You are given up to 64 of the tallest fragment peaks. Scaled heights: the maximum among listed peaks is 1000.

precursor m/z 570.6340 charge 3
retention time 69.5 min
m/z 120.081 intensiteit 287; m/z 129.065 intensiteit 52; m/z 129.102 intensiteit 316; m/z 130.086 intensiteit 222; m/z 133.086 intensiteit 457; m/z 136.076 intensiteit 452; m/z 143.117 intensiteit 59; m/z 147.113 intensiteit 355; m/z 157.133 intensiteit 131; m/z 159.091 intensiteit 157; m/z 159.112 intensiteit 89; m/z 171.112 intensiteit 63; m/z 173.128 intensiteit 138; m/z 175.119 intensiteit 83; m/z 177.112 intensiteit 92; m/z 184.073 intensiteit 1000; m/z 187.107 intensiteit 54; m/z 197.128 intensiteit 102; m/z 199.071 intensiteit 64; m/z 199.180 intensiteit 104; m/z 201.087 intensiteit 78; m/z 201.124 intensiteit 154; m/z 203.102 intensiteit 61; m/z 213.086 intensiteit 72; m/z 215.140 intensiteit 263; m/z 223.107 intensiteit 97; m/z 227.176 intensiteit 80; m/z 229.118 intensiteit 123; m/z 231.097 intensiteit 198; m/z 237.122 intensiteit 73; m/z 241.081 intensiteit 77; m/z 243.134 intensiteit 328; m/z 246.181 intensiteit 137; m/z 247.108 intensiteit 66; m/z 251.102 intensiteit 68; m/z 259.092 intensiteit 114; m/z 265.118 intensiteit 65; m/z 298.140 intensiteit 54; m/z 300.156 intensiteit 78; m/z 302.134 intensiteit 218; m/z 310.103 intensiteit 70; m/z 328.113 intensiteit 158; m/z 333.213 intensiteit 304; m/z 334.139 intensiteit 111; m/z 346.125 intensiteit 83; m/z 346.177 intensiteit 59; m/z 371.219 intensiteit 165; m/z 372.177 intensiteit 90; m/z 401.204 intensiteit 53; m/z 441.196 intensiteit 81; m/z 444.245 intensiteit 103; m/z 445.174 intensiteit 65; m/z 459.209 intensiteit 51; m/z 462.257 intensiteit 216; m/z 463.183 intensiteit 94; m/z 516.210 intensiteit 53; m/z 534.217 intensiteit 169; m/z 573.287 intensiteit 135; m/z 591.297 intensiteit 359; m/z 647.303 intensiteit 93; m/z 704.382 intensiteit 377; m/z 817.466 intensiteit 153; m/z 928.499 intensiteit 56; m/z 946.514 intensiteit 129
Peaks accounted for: y1-H2O 129.102 | y1-NH3 130.086 | Y immonium 136.076 | y1 147.113 | a2 173.128 | b2 201.124 | y2 246.181 | int. EAV 300.156 | int. TEA 302.134 | int. EES-H2O 328.113 | y3 333.213 | int. EES 346.125 | b3-H2O 346.177 | int. LEE 372.177 | int. TEAV 401.204 | y4-H2O 444.245 | int. LEES 459.209 | y4 462.257 | y5-H2O 573.287 | y5 591.297 | b6-H2O 647.303 | y6 704.382 | y7 817.466 | y8-H2O 928.499 | y8 946.514
Likeliest peptide: LSYTEAVEILEESVK 0.99
Modified residues: none
Chemical formula: C76H124N16O28
Calculated mass: 1708.8771 Da
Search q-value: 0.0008

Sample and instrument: For digestion, trypsin was used. For these spectra the fragmentation method was HCD.